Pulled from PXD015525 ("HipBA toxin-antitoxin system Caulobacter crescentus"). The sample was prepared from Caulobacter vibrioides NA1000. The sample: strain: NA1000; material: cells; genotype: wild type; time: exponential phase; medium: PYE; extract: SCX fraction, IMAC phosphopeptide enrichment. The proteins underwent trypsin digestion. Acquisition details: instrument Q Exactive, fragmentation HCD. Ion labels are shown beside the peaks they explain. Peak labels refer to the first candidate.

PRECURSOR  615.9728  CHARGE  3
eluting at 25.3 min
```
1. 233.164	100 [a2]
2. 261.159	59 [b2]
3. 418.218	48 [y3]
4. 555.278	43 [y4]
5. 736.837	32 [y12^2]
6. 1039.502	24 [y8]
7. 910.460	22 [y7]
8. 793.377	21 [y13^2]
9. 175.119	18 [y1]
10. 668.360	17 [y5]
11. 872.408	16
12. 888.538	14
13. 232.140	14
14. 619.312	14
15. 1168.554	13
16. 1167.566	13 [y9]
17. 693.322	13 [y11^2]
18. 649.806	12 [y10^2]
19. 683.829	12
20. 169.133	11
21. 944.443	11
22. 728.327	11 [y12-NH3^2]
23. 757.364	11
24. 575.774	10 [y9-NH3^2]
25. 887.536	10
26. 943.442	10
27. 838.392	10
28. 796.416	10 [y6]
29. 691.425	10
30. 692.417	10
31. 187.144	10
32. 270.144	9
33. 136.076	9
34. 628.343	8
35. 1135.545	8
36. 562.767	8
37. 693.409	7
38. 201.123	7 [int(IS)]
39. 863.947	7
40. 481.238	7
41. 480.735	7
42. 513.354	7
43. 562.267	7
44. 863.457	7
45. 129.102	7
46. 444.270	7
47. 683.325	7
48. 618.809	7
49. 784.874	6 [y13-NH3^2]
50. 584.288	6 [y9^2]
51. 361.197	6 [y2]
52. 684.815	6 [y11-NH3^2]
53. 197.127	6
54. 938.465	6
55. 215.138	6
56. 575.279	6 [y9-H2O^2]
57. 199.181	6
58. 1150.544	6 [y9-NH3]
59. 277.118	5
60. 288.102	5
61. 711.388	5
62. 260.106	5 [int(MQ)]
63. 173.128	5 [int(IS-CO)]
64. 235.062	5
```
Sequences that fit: {"FLISSMQENQLHGWR": "confident"}
Modified residues: none
Formula: C82H124N24O23S
Theoretical neutral mass: 1844.8992 Da
Share of listed intensity explained: 60%
Measured neutral mass: 1844.897 Da
Residues whose order the peaks leave open: F1-L2